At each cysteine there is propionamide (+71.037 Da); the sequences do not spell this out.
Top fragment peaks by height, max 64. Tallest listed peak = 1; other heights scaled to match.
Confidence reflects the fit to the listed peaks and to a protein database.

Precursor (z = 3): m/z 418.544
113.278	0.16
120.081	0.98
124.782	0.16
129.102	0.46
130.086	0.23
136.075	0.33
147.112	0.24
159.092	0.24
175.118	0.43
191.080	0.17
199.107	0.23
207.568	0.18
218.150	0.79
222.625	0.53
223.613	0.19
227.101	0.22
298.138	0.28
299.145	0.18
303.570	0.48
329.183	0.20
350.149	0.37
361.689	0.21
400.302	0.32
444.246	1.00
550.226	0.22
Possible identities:
1. YWEAFLPEAK, 99%
Modified residues: none; Formula: C62H84N12O16; Explained intensity: 72%; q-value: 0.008
Fragment ions: F immonium at 120.081; y1-H2O at 129.102; y1-NH3 at 130.086; Y immonium at 136.075; y1 at 147.112; W immonium at 159.092; internal-PE-CO at 199.107; y2 at 218.150; y4++ at 222.625; internal-PE at 227.101; internal-PEA at 298.138; y3-H2O at 329.183; b2 at 350.149; y4 at 444.246; b4 at 550.226

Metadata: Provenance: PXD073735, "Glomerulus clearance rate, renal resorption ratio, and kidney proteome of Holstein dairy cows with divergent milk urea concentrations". The sample was sourced from Bos taurus. Conditions of this sample: strain: German Holstein; material: kidney cortex and medulla; medium: total mixed ration, 15% crude protein. Digestion of the proteins employed trypsin. The instrument in this experiment was Q Exactive HF.